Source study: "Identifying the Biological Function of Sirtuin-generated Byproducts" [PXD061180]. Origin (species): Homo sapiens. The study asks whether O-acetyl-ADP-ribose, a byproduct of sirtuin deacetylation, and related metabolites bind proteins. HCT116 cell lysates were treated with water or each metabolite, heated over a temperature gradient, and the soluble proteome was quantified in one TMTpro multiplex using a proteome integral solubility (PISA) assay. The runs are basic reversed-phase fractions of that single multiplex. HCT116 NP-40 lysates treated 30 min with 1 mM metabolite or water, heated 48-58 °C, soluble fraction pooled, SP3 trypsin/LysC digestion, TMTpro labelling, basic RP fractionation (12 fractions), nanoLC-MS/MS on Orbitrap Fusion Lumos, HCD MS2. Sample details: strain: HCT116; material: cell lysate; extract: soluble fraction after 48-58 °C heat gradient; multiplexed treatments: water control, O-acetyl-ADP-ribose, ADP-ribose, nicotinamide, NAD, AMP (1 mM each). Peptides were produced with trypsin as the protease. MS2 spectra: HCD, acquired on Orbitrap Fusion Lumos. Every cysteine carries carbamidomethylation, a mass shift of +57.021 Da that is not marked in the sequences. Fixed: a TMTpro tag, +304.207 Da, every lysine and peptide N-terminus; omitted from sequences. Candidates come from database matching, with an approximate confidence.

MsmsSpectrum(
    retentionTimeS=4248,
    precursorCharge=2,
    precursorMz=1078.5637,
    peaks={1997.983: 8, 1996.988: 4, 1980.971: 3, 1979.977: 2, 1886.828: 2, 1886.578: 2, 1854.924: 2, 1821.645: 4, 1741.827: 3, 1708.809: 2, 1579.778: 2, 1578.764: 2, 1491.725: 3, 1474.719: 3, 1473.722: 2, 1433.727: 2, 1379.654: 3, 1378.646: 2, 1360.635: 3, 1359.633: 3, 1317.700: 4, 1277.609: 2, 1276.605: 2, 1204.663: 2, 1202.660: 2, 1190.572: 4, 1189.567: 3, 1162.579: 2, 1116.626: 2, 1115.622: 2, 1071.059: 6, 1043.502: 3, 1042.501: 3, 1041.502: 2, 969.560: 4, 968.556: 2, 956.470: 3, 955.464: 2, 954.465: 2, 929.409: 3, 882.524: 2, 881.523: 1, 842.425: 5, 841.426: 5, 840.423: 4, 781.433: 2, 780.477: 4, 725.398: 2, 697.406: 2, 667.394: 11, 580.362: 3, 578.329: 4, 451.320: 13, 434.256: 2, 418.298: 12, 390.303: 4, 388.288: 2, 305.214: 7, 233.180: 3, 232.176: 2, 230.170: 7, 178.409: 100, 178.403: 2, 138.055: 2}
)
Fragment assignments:
- y1+, 451.320
- y2+, 580.362
- y3+, 667.394
- y4+, 780.477
- y5+, 881.523
- y6+, 968.556
- y7+, 1115.622
- y8+, 1202.660
- b1+, 418.298
- b2+, 578.329
- b3+, 725.398
- b4+, 840.423
- b5+, 954.465
- b6+, 1041.502
- a1+, 390.303
- a3+, 697.406
- tag ion, 305.214
- b5+ M+1, 955.464
- b5+ M+2, 956.470
- y7+ M+1, 1116.626
Ranked matches:
* LCFDNSFSTISEK (prob. 0.99)
Modified residues: only the fixed ones; Formula: C83[13C]14H152N18[15N]4O30S; Monoisotopic mass: 2155.1117 Da; Intensity explained: 27%; Bond coverage: 12 of 12; Protein match: Transmembrane emp24 domain-containing protein 1 (TMED1, Q13445); Observed mass: 2155.113 Da; Order not shown by the fragments: none